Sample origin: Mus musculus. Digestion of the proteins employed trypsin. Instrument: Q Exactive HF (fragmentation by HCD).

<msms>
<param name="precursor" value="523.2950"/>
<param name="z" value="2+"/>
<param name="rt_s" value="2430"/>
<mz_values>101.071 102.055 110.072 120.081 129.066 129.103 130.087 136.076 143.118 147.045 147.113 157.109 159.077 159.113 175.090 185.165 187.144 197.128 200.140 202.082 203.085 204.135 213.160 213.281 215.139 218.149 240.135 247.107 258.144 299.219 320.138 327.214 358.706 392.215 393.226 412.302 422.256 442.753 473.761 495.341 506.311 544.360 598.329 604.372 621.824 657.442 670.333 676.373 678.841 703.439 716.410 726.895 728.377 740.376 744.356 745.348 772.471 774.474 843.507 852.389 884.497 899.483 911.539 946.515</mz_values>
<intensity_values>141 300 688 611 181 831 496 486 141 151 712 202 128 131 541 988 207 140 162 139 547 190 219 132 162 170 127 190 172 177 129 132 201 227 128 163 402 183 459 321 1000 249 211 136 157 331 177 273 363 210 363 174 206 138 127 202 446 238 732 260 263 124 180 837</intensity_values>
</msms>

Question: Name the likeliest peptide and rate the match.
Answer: VCADLIRGAK
Chance of being right: 99%

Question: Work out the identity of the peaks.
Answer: 147.11 = y1 | 218.15 = y2 | 544.36 = y5 | 657.44 = y6 | 772.47 = y7 | 843.51 = y8 | 422.26 = y8^2 | 946.52 = y9 | 473.76 = y9^2 | 203.09 = b2 | 899.48 = b9 | 129.10 = y1-H2O | 130.09 = y1-NH3 | 200.14 = y2-H2O | 258.14 = y3-NH3 | 175.09 = a2 | 327.21 = IRG internal
Probable second peptide in the scan: IVNSDEHAVVISSAK, 3+, precursor 523.62. Ions: 213.16 = b2 | 392.22 = y4 | 604.37 = y6 | 703.44 = y7 | 774.47 = y8